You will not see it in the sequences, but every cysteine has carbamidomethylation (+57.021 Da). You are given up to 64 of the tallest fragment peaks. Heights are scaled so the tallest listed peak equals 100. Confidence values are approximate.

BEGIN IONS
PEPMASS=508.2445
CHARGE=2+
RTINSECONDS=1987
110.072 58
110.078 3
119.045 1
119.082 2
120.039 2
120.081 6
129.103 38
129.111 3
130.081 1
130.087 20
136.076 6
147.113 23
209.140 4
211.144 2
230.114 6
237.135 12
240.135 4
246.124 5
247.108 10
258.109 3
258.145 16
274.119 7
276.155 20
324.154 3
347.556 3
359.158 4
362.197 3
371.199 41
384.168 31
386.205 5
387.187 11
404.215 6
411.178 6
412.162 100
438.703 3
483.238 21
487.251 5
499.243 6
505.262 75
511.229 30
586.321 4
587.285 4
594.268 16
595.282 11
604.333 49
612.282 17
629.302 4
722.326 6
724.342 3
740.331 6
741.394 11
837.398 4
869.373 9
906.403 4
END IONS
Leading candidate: [-17.0265]-QYHVTQEK (0.99)
Chemical formula: C45H66N12O15 | Theoretical neutral mass: 1014.4771 Da | Explained intensity: 89% | Cleavages seen: 6 of 7 | From protein: Methionine-R-sulfoxide reductase B3 (MSRB3, Q8IXL7) | Location: 58-65 | Protein's organism: Homo sapiens | Precursor neutral mass: 1014.474 Da | Residues the ladder does not order: Q1-Y2
Peak assignments: 147.113 is y1 +K | 276.155 is y2 +E | 404.215 is y3 +Q | 505.262 is y4 +T | 604.333 is y5 +V | 741.394 is y6 +H | 371.199 is y6^2+ | 412.162 is b3 +[-17.0265]-QYH | 511.229 is b4 +V | 612.282 is b5 +T | 740.331 is b6 +Q | 869.373 is b7 +E | 129.103 is y1-H2O | 130.087 is y1-NH3 | 258.145 is y2-H2O | 386.205 is y3-H2O | 387.187 is y3-NH3 | 487.251 is y4-H2O | 586.321 is y5-H2O | 362.197 is y6-H2O^2+ | 594.268 is b5-H2O | 722.326 is b6-H2O | 247.108 is a2 | 384.168 is a3 | 483.238 is a4 | 499.243 is prec-H2O^2+ | 209.140 is int(HV-CO) | 230.114 is int(TQ) | 237.135 is int(HV) | 258.109 is int(QE) | 359.158 is int(TQE) | 110.072 is immonium H | 136.076 is immonium Y

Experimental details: This sample is of Homo sapiens origin. The fragments were produced by HCD.